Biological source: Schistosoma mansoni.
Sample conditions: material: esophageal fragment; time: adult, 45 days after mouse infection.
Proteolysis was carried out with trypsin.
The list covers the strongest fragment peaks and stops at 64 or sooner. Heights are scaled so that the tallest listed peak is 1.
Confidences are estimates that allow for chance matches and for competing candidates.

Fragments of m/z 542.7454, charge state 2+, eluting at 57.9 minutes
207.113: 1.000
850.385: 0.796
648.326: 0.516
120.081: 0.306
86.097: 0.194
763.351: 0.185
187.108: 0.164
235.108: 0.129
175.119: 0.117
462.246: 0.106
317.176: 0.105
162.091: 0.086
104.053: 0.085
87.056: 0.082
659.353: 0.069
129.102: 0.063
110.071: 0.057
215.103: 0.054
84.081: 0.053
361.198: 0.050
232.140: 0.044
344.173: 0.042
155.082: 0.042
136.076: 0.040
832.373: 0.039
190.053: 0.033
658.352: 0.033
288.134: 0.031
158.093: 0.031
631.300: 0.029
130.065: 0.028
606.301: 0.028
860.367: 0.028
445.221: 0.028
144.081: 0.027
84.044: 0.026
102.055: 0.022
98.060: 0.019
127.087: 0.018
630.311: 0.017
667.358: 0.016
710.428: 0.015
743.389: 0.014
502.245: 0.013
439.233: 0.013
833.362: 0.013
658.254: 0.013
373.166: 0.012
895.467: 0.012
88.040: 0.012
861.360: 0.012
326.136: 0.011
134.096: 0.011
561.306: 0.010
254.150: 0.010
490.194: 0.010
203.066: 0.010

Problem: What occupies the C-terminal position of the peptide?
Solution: R, that is, arginine.

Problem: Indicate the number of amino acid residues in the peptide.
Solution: Peptide length = 8 residues.

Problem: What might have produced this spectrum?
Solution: SFSDWTWR, very strong

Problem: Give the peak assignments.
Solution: imm D = 88.040; imm F = 120.081; y1-NH3 = 158.093; y1 = 175.119; int SD = 203.066; a2 = 207.113; b2 = 235.108; int WT = 288.134; y2-NH3 = 344.173; y2 = 361.198; y3-NH3 = 445.221; y3 = 462.246; int SDWT = 490.194; y4-H2O = 630.311; y4-NH3 = 631.300; y4 = 648.326; y5 = 763.351; y6-H2O = 832.373; y6-NH3 = 833.362; y6 = 850.385

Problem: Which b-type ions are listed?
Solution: b2.